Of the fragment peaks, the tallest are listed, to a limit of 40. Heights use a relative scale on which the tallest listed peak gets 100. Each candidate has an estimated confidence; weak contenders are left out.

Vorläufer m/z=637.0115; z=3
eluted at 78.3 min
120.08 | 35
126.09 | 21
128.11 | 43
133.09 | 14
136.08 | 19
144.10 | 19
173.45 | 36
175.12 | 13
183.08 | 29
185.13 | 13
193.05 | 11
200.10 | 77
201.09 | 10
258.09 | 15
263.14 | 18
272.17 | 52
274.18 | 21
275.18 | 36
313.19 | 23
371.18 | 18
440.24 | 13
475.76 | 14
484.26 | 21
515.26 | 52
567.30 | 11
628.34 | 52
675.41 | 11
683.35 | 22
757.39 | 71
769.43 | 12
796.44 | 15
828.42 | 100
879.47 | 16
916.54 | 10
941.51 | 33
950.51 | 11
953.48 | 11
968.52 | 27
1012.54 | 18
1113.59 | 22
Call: AQLPC[Carbamidomethyl]LLTALAELNEPR 99%
Modified residues: carbamidomethylation on C5
Chemical formula: C83H141N23O26S
Error: -0.6 ppm
Bond coverage: 12 of 16
Precursor neutral mass: 1908.013 Da
Peak labels: 175.12 y1, 272.17 y2, 515.26 y4, 628.34 y5, 757.39 y6, 828.42 y7, 941.51 y8, 1012.54 y9, 1113.59 y10, 200.10 b2, 313.19 b3, 683.35 b6, 796.44 b7, 968.52 b9, 183.08 b2-NH3, 879.47 b8-H2O, 950.51 b9-H2O, 185.13 AL internal, 201.09 AE internal, 258.09 PC[Carbamidomethyl] internal, 371.18 LPC[Carbamidomethyl] internal, 484.26 LPC[Carbamidomethyl]L internal

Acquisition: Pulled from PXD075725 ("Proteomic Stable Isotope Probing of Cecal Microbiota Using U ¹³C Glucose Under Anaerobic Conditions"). Experimental condition: organism: mouse cecal microbiota; treatment: 100% U-13C glucose labelling; medium: deoxygenated M9 medium with 0.3 g/L sodium thioglycolate; setting: anaerobic incubation. Digestion of the proteins employed trypsin. Measured on Orbitrap Fusion Lumos (HCD).